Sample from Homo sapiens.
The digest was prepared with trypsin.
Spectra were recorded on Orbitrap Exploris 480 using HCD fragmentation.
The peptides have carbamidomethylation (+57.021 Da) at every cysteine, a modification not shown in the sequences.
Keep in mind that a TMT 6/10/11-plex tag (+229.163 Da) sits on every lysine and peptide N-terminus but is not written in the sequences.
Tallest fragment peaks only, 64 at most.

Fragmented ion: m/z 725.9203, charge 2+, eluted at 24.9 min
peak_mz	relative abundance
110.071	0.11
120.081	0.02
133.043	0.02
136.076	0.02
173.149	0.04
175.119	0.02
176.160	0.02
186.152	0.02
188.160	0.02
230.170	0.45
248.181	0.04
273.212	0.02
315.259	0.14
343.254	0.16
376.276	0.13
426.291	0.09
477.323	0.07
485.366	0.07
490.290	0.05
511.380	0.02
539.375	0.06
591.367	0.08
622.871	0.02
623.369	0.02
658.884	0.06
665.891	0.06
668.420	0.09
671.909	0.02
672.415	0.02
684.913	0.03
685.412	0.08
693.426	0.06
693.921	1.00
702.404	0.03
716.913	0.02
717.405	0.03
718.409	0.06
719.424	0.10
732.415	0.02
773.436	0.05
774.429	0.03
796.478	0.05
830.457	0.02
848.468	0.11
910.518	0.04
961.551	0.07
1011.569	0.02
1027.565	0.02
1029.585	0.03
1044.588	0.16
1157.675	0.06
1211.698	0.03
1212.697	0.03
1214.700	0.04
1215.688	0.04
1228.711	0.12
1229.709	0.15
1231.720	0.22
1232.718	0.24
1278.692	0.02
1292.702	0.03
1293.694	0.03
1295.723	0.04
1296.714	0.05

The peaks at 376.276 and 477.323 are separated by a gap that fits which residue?
They sit 101.047 apart, and that matches threonine (T) (residue mass 101.048).

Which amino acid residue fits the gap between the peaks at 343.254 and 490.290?
The gap amounts to 147.036; the matching residue is methionine (M) with oxidation at residue mass 147.035.

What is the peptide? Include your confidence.
LM(ox)IEQNTK
Conf.: firm, 99%
Competing matches: none in contention

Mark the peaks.
230.170: tag ion
315.259: a1
343.254: b1
376.276: y1
426.291: b2-CH4SO
477.323: y2
490.290: b2
539.375: b3-CH4SO
591.367: y3
668.420: b4-CH4SO
693.921: precursor-CH4SO²⁺
702.404: y4-NH3
716.913: precursor-H2O²⁺
717.405: precursor-NH3²⁺
719.424: y4
732.415: b4
796.478: b5-CH4SO
830.457: y5-H2O
848.468: y5
910.518: b6-CH4SO
961.551: y6
1011.569: b7-CH4SO
1044.588: y7-CH4SO

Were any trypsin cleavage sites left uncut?
Missed cleavages: none.